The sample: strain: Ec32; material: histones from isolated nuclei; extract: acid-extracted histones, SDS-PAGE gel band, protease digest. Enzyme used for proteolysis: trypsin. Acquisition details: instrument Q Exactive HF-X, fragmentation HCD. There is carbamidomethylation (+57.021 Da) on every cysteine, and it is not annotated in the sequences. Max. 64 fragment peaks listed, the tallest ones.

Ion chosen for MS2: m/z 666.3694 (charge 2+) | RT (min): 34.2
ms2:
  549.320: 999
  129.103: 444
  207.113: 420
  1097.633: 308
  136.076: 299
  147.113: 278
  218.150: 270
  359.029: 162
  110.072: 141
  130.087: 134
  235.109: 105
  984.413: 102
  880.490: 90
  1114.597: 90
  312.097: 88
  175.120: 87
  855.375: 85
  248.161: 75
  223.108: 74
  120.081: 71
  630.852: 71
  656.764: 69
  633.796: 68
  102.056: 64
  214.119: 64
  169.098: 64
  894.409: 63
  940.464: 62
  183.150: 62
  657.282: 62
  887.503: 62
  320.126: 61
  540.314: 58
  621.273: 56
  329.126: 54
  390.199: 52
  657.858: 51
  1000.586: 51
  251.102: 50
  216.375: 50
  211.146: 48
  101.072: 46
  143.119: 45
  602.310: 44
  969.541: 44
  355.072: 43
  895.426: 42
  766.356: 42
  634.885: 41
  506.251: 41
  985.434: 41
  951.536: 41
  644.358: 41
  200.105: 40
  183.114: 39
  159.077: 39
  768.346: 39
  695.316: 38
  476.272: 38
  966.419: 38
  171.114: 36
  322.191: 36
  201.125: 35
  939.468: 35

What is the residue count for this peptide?
Residue count: 12.

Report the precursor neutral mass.
The neutral mass is 1330.724 Da, from (m/z − 1.00728) × 2.

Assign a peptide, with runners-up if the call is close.
1) AYPLSRPISEAK (confidence 0.99)

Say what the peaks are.
102.056 (Imm-E), 129.103 (y(1)-H2O+), 130.087 (y(1)-NH3+), 136.076 (Imm-Y), 147.113 (y(1)+), 183.150 (int(PL-CO)), 201.125 (y(2)-NH3+), 207.113 (a(2)+), 211.146 (int(PL)), 218.150 (y(2)+), 235.109 (b(2)+), 540.314 (y(10)-H2O++), 549.320 (y(10)++), 630.852 (y(11)++), 644.358 (y(6)+), 657.858 (prec-NH3++), 887.503 (y(8)+), 1000.586 (y(9)+), 1097.633 (y(10)+), 1114.597 (b(10)+)